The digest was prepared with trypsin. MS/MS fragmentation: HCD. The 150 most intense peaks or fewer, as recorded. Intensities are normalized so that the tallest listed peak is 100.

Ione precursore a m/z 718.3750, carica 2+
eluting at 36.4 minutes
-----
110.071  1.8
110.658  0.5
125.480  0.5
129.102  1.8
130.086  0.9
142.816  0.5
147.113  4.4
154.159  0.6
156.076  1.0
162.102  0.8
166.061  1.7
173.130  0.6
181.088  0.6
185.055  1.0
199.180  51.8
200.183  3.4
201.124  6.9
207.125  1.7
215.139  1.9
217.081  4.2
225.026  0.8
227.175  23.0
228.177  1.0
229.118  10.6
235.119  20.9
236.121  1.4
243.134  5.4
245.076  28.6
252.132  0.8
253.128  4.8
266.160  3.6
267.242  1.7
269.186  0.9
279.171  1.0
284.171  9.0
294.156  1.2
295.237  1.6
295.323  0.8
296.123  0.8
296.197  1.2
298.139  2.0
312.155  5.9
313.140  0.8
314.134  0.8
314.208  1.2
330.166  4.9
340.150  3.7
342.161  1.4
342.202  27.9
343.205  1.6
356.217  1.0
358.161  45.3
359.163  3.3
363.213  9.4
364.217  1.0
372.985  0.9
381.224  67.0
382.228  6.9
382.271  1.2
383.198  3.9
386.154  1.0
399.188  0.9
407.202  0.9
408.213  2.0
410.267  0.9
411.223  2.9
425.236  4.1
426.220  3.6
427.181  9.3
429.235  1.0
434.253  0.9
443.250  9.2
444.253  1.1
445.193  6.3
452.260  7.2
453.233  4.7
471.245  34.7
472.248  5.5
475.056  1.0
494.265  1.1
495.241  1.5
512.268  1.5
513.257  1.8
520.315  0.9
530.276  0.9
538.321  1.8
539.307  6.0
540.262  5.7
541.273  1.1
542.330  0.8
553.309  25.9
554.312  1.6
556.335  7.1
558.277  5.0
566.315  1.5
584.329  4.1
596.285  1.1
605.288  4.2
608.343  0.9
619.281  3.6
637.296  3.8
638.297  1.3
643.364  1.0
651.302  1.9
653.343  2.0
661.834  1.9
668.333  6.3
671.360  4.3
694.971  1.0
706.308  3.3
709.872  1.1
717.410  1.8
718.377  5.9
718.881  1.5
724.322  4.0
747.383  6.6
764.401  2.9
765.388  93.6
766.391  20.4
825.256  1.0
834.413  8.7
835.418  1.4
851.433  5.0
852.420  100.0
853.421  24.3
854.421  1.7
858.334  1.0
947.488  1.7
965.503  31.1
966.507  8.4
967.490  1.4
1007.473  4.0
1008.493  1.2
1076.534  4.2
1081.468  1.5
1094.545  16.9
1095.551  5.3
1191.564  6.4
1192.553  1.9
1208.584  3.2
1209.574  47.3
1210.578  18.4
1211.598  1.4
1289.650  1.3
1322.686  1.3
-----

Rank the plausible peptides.
LLDELSPN(deam)TAPHK
ID confidence: 99%

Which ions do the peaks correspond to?
Imm-H (110.071), y1-H2O (129.102), y1-NH3 (130.086), y1 (147.113), int(LS-CO) (173.130), a2 (199.180), a2 iso1 (200.183), int(LS) (201.124), int(PH-CO) (207.125), int(EL-CO) (215.139), int(N(deam)T) (217.081), b2 (227.175), b2 iso1 (228.177), int(LD) (229.118), int(PH) (235.119), int(PH) iso1 (236.121), int(EL) (243.134), int(DE) (245.076), y2-H2O (266.160), y2 (284.171), int(PN(deam)T-H2O) (296.123), int(ELS-H2O) (312.155), int(PN(deam)T) (314.134), a3 (314.208), int(ELS) (330.166), int(LDE-H2O) (340.150), b3 (342.202), b3 iso1 (343.205), int(LDE) (358.161), int(LDE) iso1 (359.163), y3-H2O (363.213), y3-H2O iso1 (364.217), y3 (381.224), y3 iso1 (382.228), y7²⁺ (383.198), int(TAPH) (407.202), y4-H2O (434.253), a4 (443.250), a4 iso1 (444.253), int(DELS) (445.193), y4 (452.260), b4-H2O (453.233), b4 (471.245), b4 iso1 (472.248), y5 (553.309), y5 iso1 (554.312), a5 (556.335), b5-H2O (566.315), b5 (584.329), y11-H2O²⁺ (596.285), y11²⁺ (605.288), int(PN(deam)TAPH) (619.281), a6 (643.364), y12²⁺ (661.834), y6 (668.333), b6 (671.360), p²⁺ (718.377), p²⁺ iso1 (718.881), y7-H2O (747.383), y7 (765.388), y7 iso1 (766.391), y8-H2O (834.413), y8-H2O iso1 (835.418), y8 (852.420), y8 iso1 (853.421), y8 iso2 (854.421), y9-H2O (947.488), y9 (965.503), y9 iso1 (966.507), y10-H2O (1076.534), y10 (1094.545), y10 iso1 (1095.551), y11-H2O (1191.564), y11-NH3 (1192.553), y11 (1209.574), y11 iso1 (1210.578)

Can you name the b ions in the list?
b2, b3, b4, b5 and b6.

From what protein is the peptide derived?
Ferrochelatase, mitochondrial (FECH, P22830), residues 146 to 158.